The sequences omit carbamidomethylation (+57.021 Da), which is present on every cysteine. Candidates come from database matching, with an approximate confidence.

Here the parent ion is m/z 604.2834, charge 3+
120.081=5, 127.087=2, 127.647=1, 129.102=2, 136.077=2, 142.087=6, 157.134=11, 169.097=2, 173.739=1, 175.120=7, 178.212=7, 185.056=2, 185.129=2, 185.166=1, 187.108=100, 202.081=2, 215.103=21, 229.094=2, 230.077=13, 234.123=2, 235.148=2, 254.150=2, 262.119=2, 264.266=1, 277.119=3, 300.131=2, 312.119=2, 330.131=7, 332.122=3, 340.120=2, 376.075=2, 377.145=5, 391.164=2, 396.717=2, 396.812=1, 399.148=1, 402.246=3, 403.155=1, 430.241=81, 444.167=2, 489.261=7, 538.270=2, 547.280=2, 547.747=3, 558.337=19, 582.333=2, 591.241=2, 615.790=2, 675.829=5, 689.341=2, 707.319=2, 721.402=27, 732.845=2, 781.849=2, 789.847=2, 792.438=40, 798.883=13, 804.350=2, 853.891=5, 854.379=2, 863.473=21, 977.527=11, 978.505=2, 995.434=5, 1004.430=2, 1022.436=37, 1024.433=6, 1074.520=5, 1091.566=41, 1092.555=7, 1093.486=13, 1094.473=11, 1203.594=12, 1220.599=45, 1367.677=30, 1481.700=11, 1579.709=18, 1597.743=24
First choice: DVDNFENNAAYKPASR, probability 99%
Mods: none
Formula: C77H115N23O28
Monoisotopic mass: 1809.8282 Da
Error: +0.1 ppm
Bond coverage: 12 of 15
Protein's organism: Trichoplusia ni
Order not fixed by the main ion series: D1-V2, P13-S15
Fragment ions: 120.081 [imm. F], 136.077 [imm. Y], 169.097 [internal-PA], 175.120 [y1], 187.108 [a2], 202.081 [internal-DN-CO], 215.103 [b2], 229.094 [internal-NN], 230.077 [internal-DN], 234.123 [internal-NF-CO], 262.119 [internal-NF], 277.119 [internal-FE], 300.131 [internal-NNA], 312.119 [b3-H2O], 330.131 [b3], 377.145 [internal-DNF], 391.164 [internal-NFE], 396.717 [y7 2+], 430.241 [y4], 444.167 [b4], 489.261 [y9 2+], 558.337 [y5], 591.241 [b5], 675.829 [y12-NH3 2+], 721.402 [y6], 732.845 [y13-NH3 2+], 792.438 [y7], 798.883 [y14 2+], 863.473 [y8], 977.527 [y9], 1074.520 [y10-NH3], 1091.566 [y10], 1203.594 [y11-NH3], 1220.599 [y11], 1367.677 [y12], 1481.700 [y13], 1579.709 [y14-NH3]

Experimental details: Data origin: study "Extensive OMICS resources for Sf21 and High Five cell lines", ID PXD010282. The study covers Spodoptera frugiperda and Trichoplusia ni. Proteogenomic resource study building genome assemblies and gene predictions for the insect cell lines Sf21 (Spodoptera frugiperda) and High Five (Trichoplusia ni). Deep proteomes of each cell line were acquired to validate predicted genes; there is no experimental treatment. Sample details: strain: High Five; material: cells; extract: tryptic peptides, high pH reversed-phase prefractionated; method: MaxQuant Andromeda peak list, HCD FTMS. Protease used: trypsin. Fragment peaks have been charge-reduced to 1+ wherever their charge could be determined.